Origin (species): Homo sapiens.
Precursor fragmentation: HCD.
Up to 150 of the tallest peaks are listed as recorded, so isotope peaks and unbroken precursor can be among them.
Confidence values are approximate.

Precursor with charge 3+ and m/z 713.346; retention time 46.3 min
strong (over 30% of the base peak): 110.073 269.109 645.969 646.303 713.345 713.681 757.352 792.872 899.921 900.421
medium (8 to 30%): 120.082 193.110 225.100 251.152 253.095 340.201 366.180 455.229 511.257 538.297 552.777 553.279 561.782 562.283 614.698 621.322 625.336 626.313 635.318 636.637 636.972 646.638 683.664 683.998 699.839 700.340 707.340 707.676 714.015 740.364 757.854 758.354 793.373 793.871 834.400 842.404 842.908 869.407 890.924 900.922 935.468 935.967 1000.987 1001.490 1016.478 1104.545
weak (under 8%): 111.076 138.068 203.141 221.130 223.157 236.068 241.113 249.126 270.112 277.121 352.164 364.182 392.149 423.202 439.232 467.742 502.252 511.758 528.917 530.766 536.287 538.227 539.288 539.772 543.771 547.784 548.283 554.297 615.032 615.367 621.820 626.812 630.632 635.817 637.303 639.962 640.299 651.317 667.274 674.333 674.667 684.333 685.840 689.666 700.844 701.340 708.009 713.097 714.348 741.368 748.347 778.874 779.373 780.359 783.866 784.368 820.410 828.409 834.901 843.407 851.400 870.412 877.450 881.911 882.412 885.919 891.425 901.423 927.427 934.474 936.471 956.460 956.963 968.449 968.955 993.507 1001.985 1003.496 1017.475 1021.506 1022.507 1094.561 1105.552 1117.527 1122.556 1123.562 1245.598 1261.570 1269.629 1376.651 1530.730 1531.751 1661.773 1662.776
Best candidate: HMLRPAGGGGSTFEDAVDHLA
Match probability: 99%
Matched intensity: 75%; Protein match: TBC1 domain family member 25 (TBC1D25, Q3MII6); Organism: Homo sapiens; Residues the ladder does not order: L3-R4, P5-G9, L20-A21
Fragment annotation: 110.073 -> imm H, 899.921 -> b18^2+, 713.345 -> precursor^3+, 900.421 -> b18^2+ 13C, 713.681 -> precursor^3+ 13C, 757.352 -> b15^2+, 792.872 -> b16^2+, 269.109 -> b2, 757.854 -> b15^2+ 13C, 552.777 -> b12-H2O^2+, 793.373 -> b16^2+ 13C, 714.015 -> precursor^3+ 13C2, 561.782 -> b12^2+, 900.922 -> b18^2+ 13C2, 699.839 -> b14^2+, 1000.987 -> y20^2+, 935.468 -> y19^2+, 340.201 -> y3, 1001.490 -> y20^2+ 13C, 511.257 -> b11^2+, 935.967 -> y19^2+ 13C, 869.407 -> y8, 455.229 -> y4, 740.364 -> y7, 842.404 -> b17^2+, 635.318 -> b13^2+, 120.082 -> imm F, 253.095 -> int DH, 625.336 -> y6, 842.908 -> b17^2+ 13C, 700.340 -> b14^2+ 13C, 562.283 -> b12^2+ 13C, 225.100 -> int DH-CO, 553.279 -> b12-H2O^2+ 13C, 626.313 -> b13-H2O^2+, 251.152 -> int HL, 1104.545 -> b12-H2O, 707.676 -> precursor-H2O^3+ 13C, 1016.478 -> y9, 758.354 -> b15^2+ 13C2, 793.871 -> b16^2+ 13C2, 707.340 -> precursor-H2O^3+, 538.297 -> b4, 366.180 -> int DHL, 1122.556 -> b12, 934.474 -> b10, 241.113 -> a2, 635.817 -> b13^2+ 13C, 467.742 -> b10^2+, 502.252 -> b11-H2O^2+, 1021.506 -> b11, 714.348 -> precursor^3+ 13C3, 708.009 -> precursor-H2O^3+ 13C2, 511.758 -> b11^2+ 13C, 1001.985 -> y20^2+ 13C2, 554.297 -> y5, 936.471 -> y19^2+ 13C2, 1003.496 -> b11-H2O, 249.126 -> int TF, 748.347 -> b15-H2O^2+, 877.450 -> b9, 536.287 -> y5-H2O, 223.157 -> int HL-CO, 626.812 -> b13-H2O^2+ 13C, 783.866 -> b16-H2O^2+, 870.412 -> y8 13C, 364.182 -> b3-H2O, 221.130 -> int TF-CO, 1017.475 -> y9 13C, 1105.552 -> b12-H2O 13C, 1094.561 -> a12, 1117.527 -> y10, 392.149 -> int FED, 111.076 -> imm H 13C, 784.368 -> b16-H2O^2+ 13C, 851.400 -> y8-H2O, 901.423 -> b18^2+ 13C3, 968.449 -> b19^2+, 203.141 -> y2, 968.955 -> b19^2+ 13C, 1123.562 -> b12 13C, 1269.629 -> b13, 843.407 -> b17^2+ 13C2, 741.368 -> y7 13C, 352.164 -> int VDH, 423.202 -> int AVDH, 277.121 -> int FE, 270.112 -> b2 13C, 1261.570 -> y12, 700.844 -> b14^2+ 13C2, 439.232 -> b9^2+, 1022.507 -> b11 13C